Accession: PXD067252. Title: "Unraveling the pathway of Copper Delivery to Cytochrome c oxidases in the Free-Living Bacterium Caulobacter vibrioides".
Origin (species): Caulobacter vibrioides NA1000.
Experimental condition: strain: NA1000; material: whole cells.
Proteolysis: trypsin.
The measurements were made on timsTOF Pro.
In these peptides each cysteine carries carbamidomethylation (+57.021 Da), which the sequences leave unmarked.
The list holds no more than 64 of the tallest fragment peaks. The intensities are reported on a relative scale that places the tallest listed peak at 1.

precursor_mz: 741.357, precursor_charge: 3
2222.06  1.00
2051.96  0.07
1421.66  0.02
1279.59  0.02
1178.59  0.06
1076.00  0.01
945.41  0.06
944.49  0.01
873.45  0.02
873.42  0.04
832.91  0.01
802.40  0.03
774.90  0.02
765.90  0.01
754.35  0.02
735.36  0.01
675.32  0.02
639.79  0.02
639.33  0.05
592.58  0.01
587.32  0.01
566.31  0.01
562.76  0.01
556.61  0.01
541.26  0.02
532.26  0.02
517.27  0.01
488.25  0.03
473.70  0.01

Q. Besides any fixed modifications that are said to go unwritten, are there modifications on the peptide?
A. No modification to report.

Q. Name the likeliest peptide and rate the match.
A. AVCLDDRDVPHAASQVTPDR, secure

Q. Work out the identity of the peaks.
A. [(488.25, "y4"), (587.32, "y5"), (802.40, "y7"), (873.45, "y8"), (944.49, "y9"), (1178.59, "y11"), (639.33, "y12^2"), (774.90, "y14^2"), (2051.96, "y18"), (1076.00, "y19^2"), (945.41, "b8"), (639.79, "b11^2"), (675.32, "b12^2"), (754.35, "b14^2"), (532.26, "y10-18^2"), (765.90, "y14-18^2"), (562.76, "b10-17^2"), (735.36, "precursor-18^3"), (2222.06, "precursor")]